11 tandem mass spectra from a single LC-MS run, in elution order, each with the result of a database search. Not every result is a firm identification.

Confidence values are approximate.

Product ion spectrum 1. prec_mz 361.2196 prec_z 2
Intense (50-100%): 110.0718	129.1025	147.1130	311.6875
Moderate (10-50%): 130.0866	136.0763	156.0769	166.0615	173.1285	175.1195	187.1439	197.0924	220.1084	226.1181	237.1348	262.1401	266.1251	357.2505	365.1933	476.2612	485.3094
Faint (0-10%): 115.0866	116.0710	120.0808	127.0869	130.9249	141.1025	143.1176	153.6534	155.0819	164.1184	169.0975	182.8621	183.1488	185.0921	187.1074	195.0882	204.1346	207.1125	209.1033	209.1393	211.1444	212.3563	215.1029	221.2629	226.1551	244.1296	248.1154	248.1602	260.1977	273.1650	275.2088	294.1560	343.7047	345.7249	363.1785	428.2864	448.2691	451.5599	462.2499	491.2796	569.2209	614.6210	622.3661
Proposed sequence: VHGAPLK [confident, 99%]
Assignments: 110.0718 (H immonium) | 129.1025 (y1-H2O) | 130.0866 (y1-NH3) | 141.1025 (internal AP-CO) | 147.1130 (y1) | 169.0975 (internal AP) | 183.1488 (internal PL-CO) | 195.0882 (internal HG) | 209.1393 (a2) | 211.1444 (internal PL) | 226.1181 (internal GAP) | 237.1348 (b2) | 260.1977 (y2) | 266.1251 (internal HGA) | 294.1560 (b3) | 311.6875 (y6²⁺) | 357.2505 (y3) | 363.1785 (internal HGAP) | 365.1933 (b4) | 428.2864 (y4) | 462.2499 (b5) | 485.3094 (y5) | 622.3661 (y6)

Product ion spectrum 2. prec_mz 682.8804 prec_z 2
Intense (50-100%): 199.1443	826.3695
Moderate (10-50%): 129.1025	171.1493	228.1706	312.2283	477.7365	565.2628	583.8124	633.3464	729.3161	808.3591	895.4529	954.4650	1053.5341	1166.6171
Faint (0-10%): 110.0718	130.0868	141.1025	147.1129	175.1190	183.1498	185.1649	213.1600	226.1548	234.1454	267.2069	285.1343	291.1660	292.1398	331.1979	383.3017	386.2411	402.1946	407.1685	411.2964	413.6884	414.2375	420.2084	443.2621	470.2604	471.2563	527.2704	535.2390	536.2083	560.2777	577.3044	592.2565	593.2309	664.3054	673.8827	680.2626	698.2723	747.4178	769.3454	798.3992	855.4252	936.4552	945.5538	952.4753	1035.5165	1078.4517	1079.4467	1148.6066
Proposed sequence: VVIVKPH(cam)DEGSK [tentative, 60%]; else VVIVKPHD(cam)EGSK [doubtful, 15%]
Assignments (top candidate): 110.0718 (H immonium) | 129.1025 (y1-H2O) | 130.0868 (y1-NH3) | 147.1129 (y1) | 171.1493 (a2) | 185.1649 (internal VI-CO) | 199.1443 (b2) | 213.1600 (internal VI) | 226.1548 (internal KP) | 228.1706 (internal VK) | 234.1454 (y2) | 291.1660 (y3) | 292.1398 (internal PH(cam)) | 312.2283 (b3) | 383.3017 (a4) | 402.1946 (y4-H2O) | 407.1685 (internal PH(cam)D) | 411.2964 (b4) | 413.6884 (y7²⁺) | 420.2084 (y4) | 477.7365 (y8²⁺) | 527.2704 (y9²⁺) | 535.2390 (y5) | 536.2083 (internal PH(cam)DE) | 583.8124 (y10²⁺) | 593.2309 (internal PH(cam)DEG) | 633.3464 (y11²⁺) | 680.2626 (internal PH(cam)DEGS) | 729.3161 (y6) | 808.3591 (y7-H2O) | 826.3695 (y7) | 936.4552 (y8-H2O) | 945.5538 (b8) | 954.4650 (y8) | 1035.5165 (y9-H2O) | 1053.5341 (y9) | 1148.6066 (y10-H2O) | 1166.6171 (y10)

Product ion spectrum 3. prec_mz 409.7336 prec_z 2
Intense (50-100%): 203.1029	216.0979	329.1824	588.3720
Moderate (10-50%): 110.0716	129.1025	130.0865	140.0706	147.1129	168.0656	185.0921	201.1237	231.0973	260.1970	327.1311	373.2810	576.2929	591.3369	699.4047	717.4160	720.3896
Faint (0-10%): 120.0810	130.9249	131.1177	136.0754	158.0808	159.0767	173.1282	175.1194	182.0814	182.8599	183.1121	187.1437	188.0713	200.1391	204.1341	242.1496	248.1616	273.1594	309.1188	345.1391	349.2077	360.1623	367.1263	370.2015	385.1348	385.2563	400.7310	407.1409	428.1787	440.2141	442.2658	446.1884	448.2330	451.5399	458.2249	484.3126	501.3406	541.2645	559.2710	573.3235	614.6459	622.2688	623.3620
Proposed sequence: TESQIIK [confident, 99%]
Assignments: 129.1025 (y1-H2O) | 130.0865 (y1-NH3) | 147.1129 (y1) | 203.1029 (a2) | 216.0979 (internal SQ) | 231.0973 (b2) | 242.1496 (internal QI) | 260.1970 (y2) | 327.1311 (internal ESQ-H2O) | 329.1824 (internal SQI) | 345.1391 (internal ESQ) | 373.2810 (y3) | 400.7310 (parent-H2O²⁺) | 428.1787 (b4-H2O) | 442.2658 (internal SQII) | 446.1884 (b4) | 458.2249 (internal ESQI) | 484.3126 (y4-NH3) | 501.3406 (y4) | 541.2645 (b5-H2O) | 559.2710 (b5) | 588.3720 (y5) | 699.4047 (y6-H2O) | 717.4160 (y6)

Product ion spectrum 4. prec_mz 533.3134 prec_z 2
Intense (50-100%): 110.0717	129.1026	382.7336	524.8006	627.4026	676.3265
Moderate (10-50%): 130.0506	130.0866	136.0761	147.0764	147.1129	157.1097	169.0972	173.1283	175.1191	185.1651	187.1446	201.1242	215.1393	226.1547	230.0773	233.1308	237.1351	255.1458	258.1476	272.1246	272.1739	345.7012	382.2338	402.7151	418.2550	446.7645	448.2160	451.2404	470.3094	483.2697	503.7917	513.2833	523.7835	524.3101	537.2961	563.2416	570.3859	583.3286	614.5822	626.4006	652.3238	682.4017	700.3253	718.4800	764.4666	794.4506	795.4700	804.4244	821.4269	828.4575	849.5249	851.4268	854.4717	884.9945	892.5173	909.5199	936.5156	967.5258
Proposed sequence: RPLSVPGSPR [leaning, 65%]
Assignments: 157.1097 (y1-H2O) | 175.1191 (y1) | 237.1351 (b2-NH3) | 255.1458 (y2-NH3) | 272.1739 (y2) | 345.7012 (b7-NH3²⁺) | 513.2833 (y5) | 524.3101 (parent-H2O²⁺) | 524.8006 (parent-NH3²⁺) | 794.4506 (b8) | 909.5199 (y9)

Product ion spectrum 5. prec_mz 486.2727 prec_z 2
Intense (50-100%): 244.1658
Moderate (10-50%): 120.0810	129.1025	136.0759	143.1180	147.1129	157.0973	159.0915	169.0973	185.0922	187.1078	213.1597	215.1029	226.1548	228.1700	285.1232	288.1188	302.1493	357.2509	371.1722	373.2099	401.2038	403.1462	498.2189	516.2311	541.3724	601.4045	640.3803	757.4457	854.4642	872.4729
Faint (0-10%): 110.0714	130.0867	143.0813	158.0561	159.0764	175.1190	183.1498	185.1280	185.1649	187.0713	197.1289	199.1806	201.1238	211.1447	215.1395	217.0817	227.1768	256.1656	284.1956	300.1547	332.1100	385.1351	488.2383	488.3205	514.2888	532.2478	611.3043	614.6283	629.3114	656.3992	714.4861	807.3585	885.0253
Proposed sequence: VDTDAIIPK [confident, 99%]
Assignments: 129.1025 (y1-H2O) | 130.0867 (y1-NH3) | 147.1129 (y1) | 187.1078 (a2) | 215.1029 (b2) | 226.1548 (y2-H2O) | 244.1658 (y2) | 288.1188 (internal TDA) | 300.1547 (internal DAI) | 332.1100 (internal DTD) | 357.2509 (y3) | 401.2038 (internal TDAI) | 403.1462 (internal DTDA) | 541.3724 (y5) | 656.3992 (y6) | 757.4457 (y7) | 854.4642 (y8-H2O) | 872.4729 (y8)

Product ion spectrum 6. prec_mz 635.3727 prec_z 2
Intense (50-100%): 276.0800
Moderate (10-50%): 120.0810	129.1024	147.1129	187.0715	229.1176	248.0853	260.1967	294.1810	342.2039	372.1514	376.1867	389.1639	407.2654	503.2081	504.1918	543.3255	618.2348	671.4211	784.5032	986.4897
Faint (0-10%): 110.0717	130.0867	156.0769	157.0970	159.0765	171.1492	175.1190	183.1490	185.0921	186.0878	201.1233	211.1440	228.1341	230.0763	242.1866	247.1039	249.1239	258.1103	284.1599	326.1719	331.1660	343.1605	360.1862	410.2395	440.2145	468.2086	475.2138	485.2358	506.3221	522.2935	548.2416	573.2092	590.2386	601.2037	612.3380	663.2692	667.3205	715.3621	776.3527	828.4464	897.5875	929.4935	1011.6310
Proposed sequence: DAGQIIGLNVLR selected as M+1 [leaning, 80%]
Assignments: 159.0765 (a2) | 175.1190 (y1) | 187.0715 (b2) | 372.1514 (b4) | 468.2086 (b5-NH3) | 485.2358 (b5) | 671.4211 (y6) | 784.5032 (y7) | 897.5875 (y8)

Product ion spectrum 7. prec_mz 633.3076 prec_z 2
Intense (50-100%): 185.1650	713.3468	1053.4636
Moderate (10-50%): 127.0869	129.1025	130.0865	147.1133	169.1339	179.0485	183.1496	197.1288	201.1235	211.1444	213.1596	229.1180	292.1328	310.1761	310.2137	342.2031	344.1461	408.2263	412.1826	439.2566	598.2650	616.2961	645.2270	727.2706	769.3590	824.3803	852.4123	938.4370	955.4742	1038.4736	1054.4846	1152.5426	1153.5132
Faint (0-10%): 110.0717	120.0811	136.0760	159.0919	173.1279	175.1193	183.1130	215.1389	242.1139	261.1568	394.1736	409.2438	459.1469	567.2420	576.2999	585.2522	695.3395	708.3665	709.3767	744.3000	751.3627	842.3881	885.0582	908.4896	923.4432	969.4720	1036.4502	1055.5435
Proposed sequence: IVDNDNWVYK [fairly confident, 90%]
Assignments: 129.1025 (y1-H2O) | 130.0865 (y1-NH3) | 136.0760 (Y immonium) | 147.1133 (y1) | 159.0919 (W immonium) | 185.1650 (a2) | 213.1596 (b2) | 310.1761 (y2) | 409.2438 (y3) | 459.1469 (internal DNDN) | 938.4370 (y7) | 1053.4636 (y8) | 1152.5426 (y9)

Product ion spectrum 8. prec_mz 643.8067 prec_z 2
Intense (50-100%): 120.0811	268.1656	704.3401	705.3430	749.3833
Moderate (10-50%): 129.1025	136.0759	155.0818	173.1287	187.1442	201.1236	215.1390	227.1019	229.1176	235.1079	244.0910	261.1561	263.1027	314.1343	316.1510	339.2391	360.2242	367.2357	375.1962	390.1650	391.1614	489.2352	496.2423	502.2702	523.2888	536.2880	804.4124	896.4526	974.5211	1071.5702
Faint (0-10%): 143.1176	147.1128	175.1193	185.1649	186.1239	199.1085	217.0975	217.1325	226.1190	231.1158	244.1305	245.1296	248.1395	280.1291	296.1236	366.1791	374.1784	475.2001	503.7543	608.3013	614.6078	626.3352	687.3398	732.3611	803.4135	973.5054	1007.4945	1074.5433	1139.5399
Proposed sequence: FDQFPEYVNK [confident, 99%]
Assignments: 120.0811 (F immonium) | 129.1025 (y1-H2O) | 136.0759 (Y immonium) | 147.1128 (y1) | 235.1079 (a2) | 244.1305 (y2-NH3) | 261.1561 (y2) | 263.1027 (b2) | 360.2242 (y3) | 375.1962 (y6²⁺) | 390.1650 (internal PEY) | 391.1614 (b3) | 489.2352 (internal PEYV) | 503.7543 (y8-H2O²⁺) | 523.2888 (y4) | 732.3611 (y6-NH3) | 749.3833 (y6) | 896.4526 (y7) | 1139.5399 (y9)

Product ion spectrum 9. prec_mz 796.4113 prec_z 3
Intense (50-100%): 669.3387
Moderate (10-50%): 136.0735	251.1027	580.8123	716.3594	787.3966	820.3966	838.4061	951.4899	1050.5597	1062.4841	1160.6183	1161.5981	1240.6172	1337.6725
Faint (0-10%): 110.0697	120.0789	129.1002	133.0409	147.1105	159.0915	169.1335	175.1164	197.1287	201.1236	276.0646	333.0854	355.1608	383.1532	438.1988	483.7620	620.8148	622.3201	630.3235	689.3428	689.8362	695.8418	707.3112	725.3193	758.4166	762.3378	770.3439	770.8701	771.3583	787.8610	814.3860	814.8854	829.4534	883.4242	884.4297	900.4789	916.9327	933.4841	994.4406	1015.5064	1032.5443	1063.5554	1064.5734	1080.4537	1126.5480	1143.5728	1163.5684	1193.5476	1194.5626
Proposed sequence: GVHSGDATLIVPPQDLAPETVDR [confident, 99%]
Assignments: 110.0697 (H immonium) | 129.1002 (a2) | 169.1335 (internal VP-CO) | 175.1164 (y1) | 197.1287 (internal VP) | 201.1236 (internal TV) | 438.1988 (internal PPQD) | 620.8148 (y11²⁺) | 622.3201 (internal PPQDLA) | 669.3387 (y12²⁺) | 707.3112 (b8-H2O) | 716.3594 (y6) | 725.3193 (b8) | 787.3966 (y7) | 820.3966 (b9-H2O) | 838.4061 (b9) | 900.4789 (y8) | 933.4841 (b10-H2O) | 951.4899 (b10) | 1015.5064 (y9) | 1032.5443 (b11-H2O) | 1050.5597 (b11) | 1126.5480 (y10-NH3) | 1143.5728 (y10) | 1240.6172 (y11) | 1337.6725 (y12)

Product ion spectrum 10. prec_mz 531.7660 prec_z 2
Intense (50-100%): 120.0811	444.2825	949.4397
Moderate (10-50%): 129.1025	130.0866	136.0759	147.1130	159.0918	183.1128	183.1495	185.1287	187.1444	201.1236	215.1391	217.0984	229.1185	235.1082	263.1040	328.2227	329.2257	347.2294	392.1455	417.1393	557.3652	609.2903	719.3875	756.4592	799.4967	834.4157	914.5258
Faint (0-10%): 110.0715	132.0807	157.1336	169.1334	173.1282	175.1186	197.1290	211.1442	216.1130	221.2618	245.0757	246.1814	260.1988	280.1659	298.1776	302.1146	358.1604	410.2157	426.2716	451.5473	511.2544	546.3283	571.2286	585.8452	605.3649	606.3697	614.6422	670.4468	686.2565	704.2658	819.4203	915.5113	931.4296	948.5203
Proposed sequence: IDDWWTVK [confident, 99%]
Assignments: 129.1025 (y1-H2O) | 130.0866 (y1-NH3) | 147.1130 (y1) | 159.0918 (W immonium) | 201.1236 (a2) | 229.1185 (b2) | 246.1814 (y2) | 347.2294 (y3) | 417.1393 (internal DDW) | 719.3875 (y5) | 834.4157 (y6) | 931.4296 (y7-H2O) | 949.4397 (y7)

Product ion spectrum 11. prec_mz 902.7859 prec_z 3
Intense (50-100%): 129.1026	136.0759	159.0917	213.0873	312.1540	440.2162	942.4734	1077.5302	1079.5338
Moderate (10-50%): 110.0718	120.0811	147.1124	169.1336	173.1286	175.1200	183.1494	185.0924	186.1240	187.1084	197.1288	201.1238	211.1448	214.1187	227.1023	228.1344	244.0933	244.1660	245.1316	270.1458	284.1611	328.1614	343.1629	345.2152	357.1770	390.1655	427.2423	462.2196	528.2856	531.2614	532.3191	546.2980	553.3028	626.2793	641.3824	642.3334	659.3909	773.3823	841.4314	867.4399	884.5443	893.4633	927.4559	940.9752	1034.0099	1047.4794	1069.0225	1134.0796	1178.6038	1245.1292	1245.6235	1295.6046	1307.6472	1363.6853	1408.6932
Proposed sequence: PDVQISWFVNNVEVHTAQTQTHR [confident, 99%]
Assignments: 110.0718 (H immonium) | 120.0811 (F immonium) | 159.0917 (W immonium) | 173.1286 (internal IS-CO) | 175.1200 (y1) | 185.0924 (a2) | 186.1240 (internal VN-CO) | 201.1238 (internal IS) | 213.0873 (b2) | 214.1187 (internal VN) | 228.1344 (internal VQ) | 284.1611 (a3) | 312.1540 (b3) | 328.1614 (internal VNN) | 343.1629 (internal DVQ) | 440.2162 (b4) | 531.2614 (y9-H2O²⁺) | 553.3028 (b5) | 642.3334 (y5) | 841.4314 (y7) | 867.4399 (y15²⁺) | 940.9752 (y16²⁺) | 942.4734 (y8) | 1034.0099 (y17²⁺) | 1069.0225 (y18-NH3²⁺) | 1077.5302 (y18²⁺) | 1079.5338 (y9) | 1134.0796 (y19²⁺) | 1178.6038 (y10) | 1307.6472 (y11)

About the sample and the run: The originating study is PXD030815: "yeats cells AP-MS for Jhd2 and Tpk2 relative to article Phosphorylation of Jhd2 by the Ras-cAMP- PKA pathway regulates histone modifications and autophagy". The sample under study is from Saccharomyces cerevisiae. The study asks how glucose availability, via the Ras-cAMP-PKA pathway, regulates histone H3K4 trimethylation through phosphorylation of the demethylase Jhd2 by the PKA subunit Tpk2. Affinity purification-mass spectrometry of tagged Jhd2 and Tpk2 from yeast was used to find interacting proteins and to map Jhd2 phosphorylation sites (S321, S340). Digestion was done with trypsin. Instrument: Q Exactive HF (fragmentation by HCD).